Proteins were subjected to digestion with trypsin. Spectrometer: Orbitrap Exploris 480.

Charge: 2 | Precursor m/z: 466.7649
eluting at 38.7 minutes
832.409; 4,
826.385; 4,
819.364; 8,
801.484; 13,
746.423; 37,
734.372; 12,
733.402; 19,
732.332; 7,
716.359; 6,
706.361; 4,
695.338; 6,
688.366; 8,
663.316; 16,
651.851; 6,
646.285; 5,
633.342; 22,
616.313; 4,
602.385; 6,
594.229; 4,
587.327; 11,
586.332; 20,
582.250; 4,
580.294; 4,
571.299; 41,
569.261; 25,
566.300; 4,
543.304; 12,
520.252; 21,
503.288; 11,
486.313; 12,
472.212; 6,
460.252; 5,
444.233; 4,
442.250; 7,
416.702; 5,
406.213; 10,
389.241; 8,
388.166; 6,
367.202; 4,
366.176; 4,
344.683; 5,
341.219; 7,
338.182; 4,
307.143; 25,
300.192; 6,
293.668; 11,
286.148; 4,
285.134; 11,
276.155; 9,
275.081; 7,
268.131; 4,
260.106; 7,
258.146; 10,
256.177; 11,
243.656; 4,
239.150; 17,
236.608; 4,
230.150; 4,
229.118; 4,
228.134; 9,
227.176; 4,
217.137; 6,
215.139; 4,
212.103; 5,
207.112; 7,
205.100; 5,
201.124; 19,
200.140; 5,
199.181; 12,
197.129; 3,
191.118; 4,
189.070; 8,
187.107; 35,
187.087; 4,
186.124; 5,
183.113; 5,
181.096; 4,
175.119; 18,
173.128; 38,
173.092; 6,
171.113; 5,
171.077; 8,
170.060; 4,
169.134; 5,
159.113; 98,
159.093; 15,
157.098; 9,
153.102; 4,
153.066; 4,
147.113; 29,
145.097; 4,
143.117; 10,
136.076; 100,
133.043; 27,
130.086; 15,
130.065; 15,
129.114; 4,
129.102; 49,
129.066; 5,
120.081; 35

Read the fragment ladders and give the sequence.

The precursor appears at m/z 466.7649 with charge 2+; its neutral mass is 931.515 Da.

y ions, from the C-terminus, starting at water plus a proton (19.018):
y1 147.113: +128.095 = K
y2 307.143: +160.030 = C(+57.02)
y3 406.213: +99.070 = V
y4 520.252: +114.039 = N
y5 633.342: +113.090 = L/I
y6 746.423: +113.081 = L/I
Last y ion to MH+: 186.10 = a gap that may be S + V (this step gives no order)

b series, reading in from the N-terminus, initial value a proton (1.007):
b2 187.107: +186.100 = a gap that may be S + V (this step gives no order)
b3 300.192: +113.085 = L/I

What the steps support is [gap 186.100]LLNVC(+57.02)K; they leave the rest open. L stands for leucine or isoleucine, which have the same mass.

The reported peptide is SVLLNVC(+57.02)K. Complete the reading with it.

Gap 186.100 -> SV (186.100)
Peptide mass: 931.516 Da (calculated).

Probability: 99%
Fragment annotation:
129.102,y1-H2O
130.086,y1-NH3
133.043,imm. C(cam)
147.113,y1
159.113,a2
187.107,b2
300.192,b3
307.143,y2
341.219,int(LLN)
406.213,y3
520.252,y4
616.313,y5-NH3
633.342,y5
746.423,y6